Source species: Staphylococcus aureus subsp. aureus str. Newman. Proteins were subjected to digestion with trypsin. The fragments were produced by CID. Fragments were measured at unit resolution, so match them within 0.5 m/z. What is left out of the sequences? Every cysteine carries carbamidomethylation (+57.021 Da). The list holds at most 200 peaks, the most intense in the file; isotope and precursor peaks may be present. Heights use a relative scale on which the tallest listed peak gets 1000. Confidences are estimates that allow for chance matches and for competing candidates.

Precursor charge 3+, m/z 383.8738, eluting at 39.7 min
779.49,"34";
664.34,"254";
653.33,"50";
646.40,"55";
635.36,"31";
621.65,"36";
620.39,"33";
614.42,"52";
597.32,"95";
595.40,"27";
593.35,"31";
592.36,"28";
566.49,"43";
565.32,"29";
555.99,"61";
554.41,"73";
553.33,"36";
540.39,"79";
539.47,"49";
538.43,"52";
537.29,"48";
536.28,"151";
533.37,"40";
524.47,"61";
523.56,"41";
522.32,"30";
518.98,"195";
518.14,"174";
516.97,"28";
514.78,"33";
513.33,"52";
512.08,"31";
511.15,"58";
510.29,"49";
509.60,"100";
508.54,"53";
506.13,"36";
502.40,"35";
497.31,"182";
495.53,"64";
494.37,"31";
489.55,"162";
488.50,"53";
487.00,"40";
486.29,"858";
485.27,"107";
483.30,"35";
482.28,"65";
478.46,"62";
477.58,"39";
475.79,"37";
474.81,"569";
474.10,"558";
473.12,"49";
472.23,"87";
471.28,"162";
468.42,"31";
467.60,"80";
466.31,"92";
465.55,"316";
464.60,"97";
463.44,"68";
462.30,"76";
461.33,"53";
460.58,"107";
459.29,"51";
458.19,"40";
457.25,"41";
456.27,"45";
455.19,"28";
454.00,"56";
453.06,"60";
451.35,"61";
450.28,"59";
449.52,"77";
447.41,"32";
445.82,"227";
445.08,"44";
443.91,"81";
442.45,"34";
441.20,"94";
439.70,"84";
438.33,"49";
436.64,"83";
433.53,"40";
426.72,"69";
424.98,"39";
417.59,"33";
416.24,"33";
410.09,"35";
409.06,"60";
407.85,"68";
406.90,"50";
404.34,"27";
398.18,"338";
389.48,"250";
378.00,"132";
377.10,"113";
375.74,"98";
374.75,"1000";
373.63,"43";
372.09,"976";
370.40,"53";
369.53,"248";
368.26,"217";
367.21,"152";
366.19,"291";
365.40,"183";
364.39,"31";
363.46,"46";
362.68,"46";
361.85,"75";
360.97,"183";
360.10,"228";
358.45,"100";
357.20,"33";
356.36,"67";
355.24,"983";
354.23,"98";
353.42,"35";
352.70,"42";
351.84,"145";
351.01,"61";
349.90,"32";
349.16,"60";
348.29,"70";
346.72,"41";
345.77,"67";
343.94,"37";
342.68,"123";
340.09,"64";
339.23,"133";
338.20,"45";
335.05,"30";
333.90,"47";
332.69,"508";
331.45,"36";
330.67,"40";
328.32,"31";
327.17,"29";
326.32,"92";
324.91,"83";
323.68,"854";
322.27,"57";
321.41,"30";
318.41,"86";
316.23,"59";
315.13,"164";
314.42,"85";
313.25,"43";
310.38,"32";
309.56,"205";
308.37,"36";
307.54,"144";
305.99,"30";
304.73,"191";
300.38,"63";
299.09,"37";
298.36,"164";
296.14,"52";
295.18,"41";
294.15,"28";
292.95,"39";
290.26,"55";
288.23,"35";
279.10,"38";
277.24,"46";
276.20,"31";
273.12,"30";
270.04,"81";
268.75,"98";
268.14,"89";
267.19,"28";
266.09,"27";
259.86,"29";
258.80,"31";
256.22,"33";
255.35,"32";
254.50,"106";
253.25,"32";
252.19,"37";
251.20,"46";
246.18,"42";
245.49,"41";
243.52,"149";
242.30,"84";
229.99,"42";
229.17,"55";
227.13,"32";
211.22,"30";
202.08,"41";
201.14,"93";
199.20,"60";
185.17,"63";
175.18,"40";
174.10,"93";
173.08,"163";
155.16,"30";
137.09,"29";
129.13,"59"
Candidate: IHTPSQMGIR(+10)
Conf.: secure
Monoisotopic mass: 1148.6000 Da | Error: -0.4 ppm | Share of listed intensity explained: 23% | Protein match: Cell division protein FtsA (ftsA, P63764) | Precursor neutral mass: 1148.600 Da
Peak identities: 185.17 y1, 251.20 b2, 268.75 b5²⁺, 298.36 y2, 323.68 b6-H2O²⁺, 332.69 b6²⁺, 355.24 y3, 356.36 y3 M+1, 378.00 precursor-H2O³⁺, 398.18 b7²⁺, 486.29 y4, 518.98 y9²⁺, 536.28 b5, 537.29 b5 M+1, 664.34 b6